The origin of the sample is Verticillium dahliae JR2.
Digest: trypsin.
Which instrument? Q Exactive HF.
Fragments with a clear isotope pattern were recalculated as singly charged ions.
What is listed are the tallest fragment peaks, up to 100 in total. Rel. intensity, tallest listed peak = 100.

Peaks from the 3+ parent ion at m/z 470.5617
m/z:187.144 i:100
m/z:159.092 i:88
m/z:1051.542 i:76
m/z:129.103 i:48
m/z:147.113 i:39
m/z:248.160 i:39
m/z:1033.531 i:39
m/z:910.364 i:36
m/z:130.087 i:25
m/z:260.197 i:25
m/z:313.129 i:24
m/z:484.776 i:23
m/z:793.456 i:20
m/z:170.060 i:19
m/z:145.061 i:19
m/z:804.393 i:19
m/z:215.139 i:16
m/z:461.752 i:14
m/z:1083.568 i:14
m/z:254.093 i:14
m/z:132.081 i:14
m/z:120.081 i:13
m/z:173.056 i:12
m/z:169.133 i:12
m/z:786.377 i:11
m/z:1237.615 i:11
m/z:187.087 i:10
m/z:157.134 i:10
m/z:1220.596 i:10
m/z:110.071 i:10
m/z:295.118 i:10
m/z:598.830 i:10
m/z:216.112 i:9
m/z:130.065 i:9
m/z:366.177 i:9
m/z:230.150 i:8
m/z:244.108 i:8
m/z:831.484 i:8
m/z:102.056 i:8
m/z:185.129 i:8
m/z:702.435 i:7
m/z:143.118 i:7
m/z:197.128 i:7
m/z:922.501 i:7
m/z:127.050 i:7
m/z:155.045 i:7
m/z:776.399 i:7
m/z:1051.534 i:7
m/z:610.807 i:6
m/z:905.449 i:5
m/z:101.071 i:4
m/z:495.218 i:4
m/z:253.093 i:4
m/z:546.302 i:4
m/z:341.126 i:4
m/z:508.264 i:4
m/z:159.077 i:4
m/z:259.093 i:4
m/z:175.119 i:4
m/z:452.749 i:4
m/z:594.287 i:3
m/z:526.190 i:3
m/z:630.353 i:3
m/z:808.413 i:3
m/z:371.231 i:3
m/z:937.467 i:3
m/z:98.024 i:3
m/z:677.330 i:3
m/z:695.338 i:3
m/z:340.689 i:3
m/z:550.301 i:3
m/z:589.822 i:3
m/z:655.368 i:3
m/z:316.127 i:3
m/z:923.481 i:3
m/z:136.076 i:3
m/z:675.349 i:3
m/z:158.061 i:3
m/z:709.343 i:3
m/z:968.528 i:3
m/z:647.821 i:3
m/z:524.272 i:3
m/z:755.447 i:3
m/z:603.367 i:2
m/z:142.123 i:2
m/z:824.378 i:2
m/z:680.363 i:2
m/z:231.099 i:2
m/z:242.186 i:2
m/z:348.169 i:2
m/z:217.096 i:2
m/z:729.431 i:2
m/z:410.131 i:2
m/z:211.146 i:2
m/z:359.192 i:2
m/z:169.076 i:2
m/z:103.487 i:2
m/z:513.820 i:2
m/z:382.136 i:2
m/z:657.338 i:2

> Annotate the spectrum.
immonium E 102.056; immonium F 120.081; y1-18 129.103; y1-17 130.087; a2 145.061; y1 147.113; b2-18 155.045; immonium W 159.092; b2 173.056; GW-28 internal 216.112; y2-18 230.150; ET internal 231.099; GW internal 244.108; y2 248.160; EE internal 259.093; WE internal 316.127; y5^2 340.689; b3-18 341.126; y3-18 359.192; y7-18^2 452.749; y7^2 461.752; y4 524.272; EIRF internal 546.302; y9-17^2 610.807; y10^2 647.821; y6 793.456; y7 922.501; y8-18 1033.531; y8 1051.542; y9-17 1220.596; y9 1237.615

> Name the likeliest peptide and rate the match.
DGWEEIRFETK [99%]

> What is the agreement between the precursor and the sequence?
Calculation gives m/z 470.5614, hence an error of +0.7 ppm.

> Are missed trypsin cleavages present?
1 in total, after R7.

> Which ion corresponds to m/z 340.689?
For m/z 340.689, the assignment is y5^2: the last 5 residues (RFETK), charge 2+.